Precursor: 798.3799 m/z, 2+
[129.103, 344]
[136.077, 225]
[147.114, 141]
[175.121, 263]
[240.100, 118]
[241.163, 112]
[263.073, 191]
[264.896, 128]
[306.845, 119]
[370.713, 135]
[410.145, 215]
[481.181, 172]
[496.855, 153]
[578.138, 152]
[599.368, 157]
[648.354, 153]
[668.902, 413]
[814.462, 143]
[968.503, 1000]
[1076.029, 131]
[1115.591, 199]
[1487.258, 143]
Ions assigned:
y1	175.121
y9	968.503
b2	263.073
b3	410.145
b4	481.181
Sequences that fit:
1. M(+15.99)DFAFPGSTNSLHR, 0.90
PTMs: oxidation on M1
Error: +15.9 ppm
Intensity explained: 38%
Species: Homo sapiens
Order not fixed by the main ion series: M1-D2, P6-H13

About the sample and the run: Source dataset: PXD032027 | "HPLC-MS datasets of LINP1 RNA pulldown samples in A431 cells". The sample derives from Homo sapiens. Sample conditions: strain: A431; extract: RNA pulldown, in-gel tryptic digest. Proteolysis: trypsin. Acquisition details: instrument Orbitrap Fusion, fragmentation HCD.